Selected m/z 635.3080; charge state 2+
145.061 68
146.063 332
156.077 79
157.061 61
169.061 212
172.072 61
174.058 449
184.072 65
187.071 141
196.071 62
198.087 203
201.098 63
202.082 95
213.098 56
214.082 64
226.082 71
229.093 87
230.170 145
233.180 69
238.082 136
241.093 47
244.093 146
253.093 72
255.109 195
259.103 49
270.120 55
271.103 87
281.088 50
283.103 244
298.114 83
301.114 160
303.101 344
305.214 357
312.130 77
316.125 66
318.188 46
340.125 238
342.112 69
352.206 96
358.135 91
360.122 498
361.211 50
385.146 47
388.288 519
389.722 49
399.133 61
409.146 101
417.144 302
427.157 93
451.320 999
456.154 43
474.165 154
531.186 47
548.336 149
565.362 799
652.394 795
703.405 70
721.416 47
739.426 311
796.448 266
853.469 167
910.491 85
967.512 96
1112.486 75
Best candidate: (ac)-MEGGGGSSNK(tmtpro) - 99%
Modified residues: acetylation on the N-terminus and a TMTpro tag on K10 | Chemical formula: C44[13C]7H85N13[15N]2O20S | Theoretical neutral mass: 1268.5992 Da | Precursor mass error: +1.8 ppm | Share of listed intensity explained: 69% | Bond coverage: 9 of 9
Marked peaks: int GS = 145.061; a1+ = 146.063; int EG-H2O = 169.061; int GGG = 172.072; b1+ = 174.058; int SN-H2O = 184.072; int EG = 187.071; int SN = 202.082; int EGG-H2O = 226.082; int GGGG = 229.093; int EGG = 244.093; int GGGS = 259.103; int EGGG = 301.114; b2+ = 303.101; intact tag = 305.214; b3-H2O+ = 342.112; b3+ = 360.122; y5-H2O++ = 389.722; b4-H2O+ = 399.133; b4+ = 417.144; y1+ = 451.320; b5-H2O+ = 456.154; b5+ = 474.165; b6+ = 531.186; y2-NH3+ = 548.336; y2+ = 565.362; y3+ = 652.394; y4-H2O+ = 721.416; y4+ = 739.426; y5+ = 796.448; y6+ = 853.469; y7+ = 910.491; y8+ = 967.512

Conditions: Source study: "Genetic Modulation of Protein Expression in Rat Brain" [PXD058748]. Organism: Rattus norvegicus. Peptides were produced with trypsin as the protease. The measurements used Orbitrap Fusion as the mass spectrometer and HCD for fragmentation.